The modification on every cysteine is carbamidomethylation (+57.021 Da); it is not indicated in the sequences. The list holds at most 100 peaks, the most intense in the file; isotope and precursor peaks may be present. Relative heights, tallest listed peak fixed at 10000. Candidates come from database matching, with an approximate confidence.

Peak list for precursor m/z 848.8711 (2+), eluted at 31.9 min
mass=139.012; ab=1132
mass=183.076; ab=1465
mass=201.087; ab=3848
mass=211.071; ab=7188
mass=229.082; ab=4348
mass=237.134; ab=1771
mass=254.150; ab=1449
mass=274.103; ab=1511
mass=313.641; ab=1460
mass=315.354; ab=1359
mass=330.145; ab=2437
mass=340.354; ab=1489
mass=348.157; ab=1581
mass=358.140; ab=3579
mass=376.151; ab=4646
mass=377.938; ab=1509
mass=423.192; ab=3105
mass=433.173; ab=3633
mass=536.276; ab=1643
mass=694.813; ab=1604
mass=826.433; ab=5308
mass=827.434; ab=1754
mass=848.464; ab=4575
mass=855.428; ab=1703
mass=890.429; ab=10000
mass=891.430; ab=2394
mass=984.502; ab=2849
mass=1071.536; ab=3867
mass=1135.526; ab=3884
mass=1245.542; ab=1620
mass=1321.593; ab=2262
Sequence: [+26.0157]-DSFGESGTPEQLM[+15.9949]EK, strong
Modifications: an acetaldehyde adduct on the N-terminus and oxidation on M13; Calculated monoisotopic mass: 1695.7298 Da; Explained intensity: 74%; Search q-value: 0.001; From protein: Transketolase, central region (Fjoh_0049, A5FNX8); Protein's organism: Flavobacterium johnsoniae; Measured neutral mass: 1695.728 Da
Fragment assignments: 423.192 y3; 536.276 y4; 890.429 y7; 1135.526 y10; 1321.593 y12; 229.082 b2; 376.151 b3; 433.173 b4; 826.433 y7-CH4SO; 984.502 y9-CH4SO; 1071.536 y10-CH4SO; 211.071 b2-H2O; 358.140 b3-H2O; 201.087 a2; 348.157 a3; 274.103 GES internal; 827.434 y7-CH4SO 13C; 891.430 y7 13C

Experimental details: Derived from Flavobacterium johnsoniae UW101. The protein sample was treated with trypsin for digestion. Data were collected on Orbitrap Fusion Lumos.